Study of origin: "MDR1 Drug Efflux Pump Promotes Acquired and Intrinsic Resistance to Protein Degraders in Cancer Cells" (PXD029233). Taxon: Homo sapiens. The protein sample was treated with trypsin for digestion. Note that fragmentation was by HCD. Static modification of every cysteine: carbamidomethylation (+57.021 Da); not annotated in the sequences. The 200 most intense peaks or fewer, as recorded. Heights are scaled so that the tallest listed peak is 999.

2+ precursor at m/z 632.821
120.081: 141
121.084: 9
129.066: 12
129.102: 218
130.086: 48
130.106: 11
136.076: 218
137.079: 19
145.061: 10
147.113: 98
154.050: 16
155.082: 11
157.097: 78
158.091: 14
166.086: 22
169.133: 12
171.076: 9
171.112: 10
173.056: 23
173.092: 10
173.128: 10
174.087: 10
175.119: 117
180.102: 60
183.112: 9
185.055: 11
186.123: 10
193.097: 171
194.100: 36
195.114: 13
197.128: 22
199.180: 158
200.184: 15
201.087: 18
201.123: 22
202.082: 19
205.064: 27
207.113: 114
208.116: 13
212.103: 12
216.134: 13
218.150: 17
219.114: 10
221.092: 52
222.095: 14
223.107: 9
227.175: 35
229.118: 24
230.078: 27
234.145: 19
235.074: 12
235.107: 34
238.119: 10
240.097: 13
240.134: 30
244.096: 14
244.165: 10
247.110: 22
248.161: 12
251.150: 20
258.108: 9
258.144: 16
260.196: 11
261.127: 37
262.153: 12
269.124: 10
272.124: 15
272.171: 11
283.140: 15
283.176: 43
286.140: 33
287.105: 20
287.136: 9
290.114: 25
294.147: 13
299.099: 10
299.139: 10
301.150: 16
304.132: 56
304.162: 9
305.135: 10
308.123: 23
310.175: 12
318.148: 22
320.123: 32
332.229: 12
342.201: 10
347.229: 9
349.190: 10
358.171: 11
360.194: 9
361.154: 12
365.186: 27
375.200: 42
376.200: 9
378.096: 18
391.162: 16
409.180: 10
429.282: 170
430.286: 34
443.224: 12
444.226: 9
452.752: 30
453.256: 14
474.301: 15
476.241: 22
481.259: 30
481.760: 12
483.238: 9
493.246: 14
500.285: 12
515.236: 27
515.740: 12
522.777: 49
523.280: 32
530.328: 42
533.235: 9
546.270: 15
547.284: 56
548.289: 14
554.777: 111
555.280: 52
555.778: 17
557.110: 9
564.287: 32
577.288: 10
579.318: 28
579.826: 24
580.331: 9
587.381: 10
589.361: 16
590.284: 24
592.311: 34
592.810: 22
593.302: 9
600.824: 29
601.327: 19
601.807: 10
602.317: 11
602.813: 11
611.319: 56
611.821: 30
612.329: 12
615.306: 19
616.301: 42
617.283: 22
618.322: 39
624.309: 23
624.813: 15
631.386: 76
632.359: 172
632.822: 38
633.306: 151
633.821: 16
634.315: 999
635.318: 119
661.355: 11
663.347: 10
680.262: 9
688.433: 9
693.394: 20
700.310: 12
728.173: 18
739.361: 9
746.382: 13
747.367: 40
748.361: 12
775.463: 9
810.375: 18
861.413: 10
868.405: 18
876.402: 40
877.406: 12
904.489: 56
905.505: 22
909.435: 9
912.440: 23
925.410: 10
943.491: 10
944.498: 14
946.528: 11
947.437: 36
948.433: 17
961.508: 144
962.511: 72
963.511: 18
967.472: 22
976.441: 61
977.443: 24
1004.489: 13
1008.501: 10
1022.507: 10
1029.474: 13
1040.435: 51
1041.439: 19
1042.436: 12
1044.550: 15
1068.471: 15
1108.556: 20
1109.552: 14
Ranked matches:
1. (+43.01)-IM(+15.99)GPNYTPGKK	85%
2. none of these	15%
Modifications: carbamylation on the N-terminus and oxidation on M2 | Calculated monoisotopic mass: 1263.6282 Da | Intensity explained: 28% | Bonds covered: 8 of 10 | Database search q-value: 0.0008 | Order not shown by the fragments: P4-N5, G9-K10
Interpreted peaks: 129.102 [a1], 130.086 [y1-NH3], 130.106 [a1 M+1], 136.076 [imm. Y], 137.079 [imm. Y M+1], 147.113 [y1], 157.097 [b1], 240.134 [b2-CH4SO], 269.124 [int. GPN], 283.176 [int. PGK], 304.132 [b2], 305.135 [b2 M+1], 332.229 [y3], 361.154 [b3], 429.282 [y4], 430.286 [y4 M+1], 452.752 [y8 2+], 453.256 [y8 2+ M+1], 481.259 [y9 2+], 481.760 [y9 2+ M+1], 522.777 [y10-CH4SO 2+], 523.280 [y10-CH4SO 2+ M+1], 530.328 [y5], 554.777 [y10 2+], 555.280 [y10 2+ M+1], 555.778 [y10 2+ M+2], 600.824 [p-CH4SO 2+], 601.327 [p-CH4SO 2+ M+1], 624.309 [p-NH3 2+], 624.813 [p-NH3 2+ M+1], 632.822 [p 2+], 693.394 [y6], 904.489 [y8], 943.491 [y9-H2O], 961.508 [y9], 962.511 [y9 M+1], 963.511 [y9 M+2], 1044.550 [y10-CH4SO], 1108.556 [y10], 1109.552 [y10 M+1]